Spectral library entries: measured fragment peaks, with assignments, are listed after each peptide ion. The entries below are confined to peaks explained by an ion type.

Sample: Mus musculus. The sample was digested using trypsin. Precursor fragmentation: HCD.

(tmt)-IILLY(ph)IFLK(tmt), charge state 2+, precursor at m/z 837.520
(120.081;5) immonium F
(227.174;6) internal IL
(230.169;100) intact tag
(315.258;40) a1+
(343.253;77) b1+
(357.119;6) internal LY(ph)
(376.274;55) y1+
(428.342;9) a2+
(456.336;62) b2+
(470.203;10) internal LLY(ph)
(489.358;24) y2+
(541.426;4) a3+
(569.420;47) b3+
(583.287;8) internal ILLY(ph)
(636.426;31) y3+
(682.503;30) b4+
(749.509;18) y4+
(925.532;25) b5+
(992.538;13) y5+
(1038.616;13) b6+
(1105.619;13) y6+
(1185.684;10) b7+
(1218.701;15) y7+
(1298.767;4) b8+
(1331.790;11) y8+
Estimated confidence: confident, 99%

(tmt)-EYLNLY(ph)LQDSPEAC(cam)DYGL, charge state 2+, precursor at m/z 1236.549
(101.071;14) immonium Q
(133.043;19) immonium C(cam)
(136.076;60) immonium Y
(185.092;14) internal SP
(199.107;32) internal PE-CO
(216.041;27) immonium Y(ph)
(221.092;15) internal YG
(227.102;79) internal PE
(230.170;61) intact tag
(244.092;19) internal QD
(276.064;45) internal C(cam)D
(298.139;51) internal PEA
(331.217;25) a1+
(347.100;30) internal AC(cam)D
(359.212;65) b1+
(439.127;23) internal C(cam)DY
(494.280;21) a2+
(522.274;69) b2+
(573.197;65) internal PEAC(cam)D
(635.360;77) b3+
(749.403;100) b4+
(834.491;16) a5+
(862.487;83) b5+
(1105.516;87) b6+
(1218.607;40) b7+
(1346.654;19) b8+
(1461.680;36) b9+
(1530.709;18) b10-H2O+
(1531.702;22) b10-NH3+
Estimated confidence: confident, 99%